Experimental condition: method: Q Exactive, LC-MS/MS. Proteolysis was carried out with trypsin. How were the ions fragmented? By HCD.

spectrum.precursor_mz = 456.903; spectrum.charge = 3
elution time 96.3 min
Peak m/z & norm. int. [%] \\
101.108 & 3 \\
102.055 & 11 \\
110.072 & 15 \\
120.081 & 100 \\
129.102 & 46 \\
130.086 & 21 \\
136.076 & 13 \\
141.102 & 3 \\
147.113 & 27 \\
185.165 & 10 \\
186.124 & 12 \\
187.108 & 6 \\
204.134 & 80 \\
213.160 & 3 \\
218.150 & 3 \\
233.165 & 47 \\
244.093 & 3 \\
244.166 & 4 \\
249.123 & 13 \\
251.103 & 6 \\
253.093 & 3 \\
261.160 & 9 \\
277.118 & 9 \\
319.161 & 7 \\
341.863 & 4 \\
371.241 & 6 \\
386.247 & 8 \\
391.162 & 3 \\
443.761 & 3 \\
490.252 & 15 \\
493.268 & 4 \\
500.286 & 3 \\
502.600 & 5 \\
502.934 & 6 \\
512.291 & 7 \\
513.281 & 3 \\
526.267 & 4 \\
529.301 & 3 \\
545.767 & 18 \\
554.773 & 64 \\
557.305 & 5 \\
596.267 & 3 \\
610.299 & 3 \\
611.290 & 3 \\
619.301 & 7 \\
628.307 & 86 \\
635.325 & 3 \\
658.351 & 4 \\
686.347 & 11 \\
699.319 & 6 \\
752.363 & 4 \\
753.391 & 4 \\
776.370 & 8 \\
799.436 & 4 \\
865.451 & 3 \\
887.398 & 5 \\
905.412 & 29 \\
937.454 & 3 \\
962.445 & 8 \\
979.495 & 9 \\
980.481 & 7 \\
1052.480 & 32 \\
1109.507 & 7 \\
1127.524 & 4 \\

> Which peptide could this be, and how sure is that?
LFENLRNYDGK
P(correct): 0.99

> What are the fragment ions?
- 101.108: imm(K)
- 102.055: imm(E)
- 120.081: imm(F)
- 129.102: y1-H2O+
- 130.086: y1-NH3+
- 136.076: imm(Y)
- 147.113: y1+
- 186.124: y2-H2O+
- 187.108: y2-NH3+
- 204.134: y2+
- 233.165: a2+
- 244.093: int. EN
- 249.123: int. FE-CO
- 261.160: b2+
- 277.118: int. FE
- 319.161: y3+
- 391.162: int. FEN
- 490.252: y8++
- 513.281: int. ENLR
- 545.767: y9-H2O++
- 554.773: y9++
- 596.267: y5+
- 619.301: y10-H2O++
- 628.307: y10++
- 752.363: y6+
- 865.451: y7+
- 979.495: y8+
Likely interfering peptide: RTLEGELHDLRGQVAK, 4+, precursor 456.26. Ions: y2+ 218.150, b3+ 371.241, b4+ 500.286, b5+ 557.305, b6+ 686.347, b7+ 799.436